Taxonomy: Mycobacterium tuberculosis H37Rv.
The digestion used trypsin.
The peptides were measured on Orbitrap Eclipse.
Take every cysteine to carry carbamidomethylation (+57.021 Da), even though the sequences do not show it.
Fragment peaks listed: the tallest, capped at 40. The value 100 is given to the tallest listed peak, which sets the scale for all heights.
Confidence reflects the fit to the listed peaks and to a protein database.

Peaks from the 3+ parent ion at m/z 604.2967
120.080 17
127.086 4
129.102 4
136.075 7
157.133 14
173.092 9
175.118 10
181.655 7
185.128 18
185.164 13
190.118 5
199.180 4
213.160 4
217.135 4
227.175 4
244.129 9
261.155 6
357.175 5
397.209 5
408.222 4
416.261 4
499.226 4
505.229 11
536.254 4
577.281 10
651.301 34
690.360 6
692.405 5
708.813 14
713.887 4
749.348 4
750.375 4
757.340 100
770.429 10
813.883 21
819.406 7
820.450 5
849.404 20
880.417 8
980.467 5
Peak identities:
175.12 → y1+
397.21 → y5++
536.25 → y7++
651.30 → y9++
708.81 → y10++
757.34 → y11++
505.23 → y11+++
813.88 → y12++
849.40 → y13++
185.13 → b2+
157.13 → a2+
120.08 → F immonium
136.08 → Y immonium
Rank 1: IAIPDTEYDREFWR
Confidence in the match: 99%
Theoretical neutral mass: 1809.8686 Da | Backbone bonds with an ion: 8 of 13 | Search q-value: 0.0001 | From protein: Uncharacterized protein Rv0250c (Rv0250c, O53672) | Neutral mass: 1809.868 Da